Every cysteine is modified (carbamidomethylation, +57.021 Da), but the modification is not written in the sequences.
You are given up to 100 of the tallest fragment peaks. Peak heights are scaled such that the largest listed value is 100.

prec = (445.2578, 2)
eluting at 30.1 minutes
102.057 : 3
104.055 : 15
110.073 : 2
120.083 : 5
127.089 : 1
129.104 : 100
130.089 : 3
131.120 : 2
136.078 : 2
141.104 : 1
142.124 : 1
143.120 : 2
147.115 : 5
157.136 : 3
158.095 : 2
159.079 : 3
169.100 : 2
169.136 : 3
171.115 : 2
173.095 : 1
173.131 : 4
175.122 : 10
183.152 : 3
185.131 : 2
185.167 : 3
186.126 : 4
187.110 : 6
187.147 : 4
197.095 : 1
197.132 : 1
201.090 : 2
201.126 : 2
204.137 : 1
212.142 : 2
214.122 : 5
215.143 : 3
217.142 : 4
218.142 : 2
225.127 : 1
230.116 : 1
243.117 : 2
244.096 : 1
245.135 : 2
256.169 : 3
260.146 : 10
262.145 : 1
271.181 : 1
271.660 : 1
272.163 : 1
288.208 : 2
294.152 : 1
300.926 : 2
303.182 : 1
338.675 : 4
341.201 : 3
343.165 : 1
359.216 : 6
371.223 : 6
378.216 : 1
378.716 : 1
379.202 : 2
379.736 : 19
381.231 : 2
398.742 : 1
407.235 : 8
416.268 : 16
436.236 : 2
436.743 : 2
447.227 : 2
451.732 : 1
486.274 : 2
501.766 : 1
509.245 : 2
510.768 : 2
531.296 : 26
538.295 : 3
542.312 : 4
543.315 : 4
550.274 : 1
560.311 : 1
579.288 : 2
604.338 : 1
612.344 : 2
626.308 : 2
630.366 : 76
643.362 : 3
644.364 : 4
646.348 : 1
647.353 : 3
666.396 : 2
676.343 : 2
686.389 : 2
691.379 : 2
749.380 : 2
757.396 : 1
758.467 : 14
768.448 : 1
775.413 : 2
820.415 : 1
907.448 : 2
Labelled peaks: y1 +R at 175.12; y2 +L at 288.21; y3 +Q at 416.27; y4 +D at 531.30; y5 +V at 630.37; y6 +K at 758.47; y6^2 at 379.74; b2 +MK at 260.15; b3 +V at 359.22; y1-17 at 158.10; y2-17 at 271.18; y6-17^2 at 371.22; b2-17 at 243.12; precursor-17^2 at 436.74; internal DQ at 244.10; internal VDQ at 343.17; imm M at 104.06
Hits:
1. MKVDQLR	confident, 99%
Error: +17.9 ppm | Intensity explained: 41% | Precursor neutral mass: 888.501 Da | Order not fixed by the main ion series: none

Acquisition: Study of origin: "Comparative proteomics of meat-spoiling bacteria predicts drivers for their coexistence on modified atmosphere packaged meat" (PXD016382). Conditions of this sample: material: bacterial cells; medium: meat simulation medium; time: exponential growth phase. Digestion: trypsin. Instrument and fragmentation method: Q Exactive HF-X, HCD.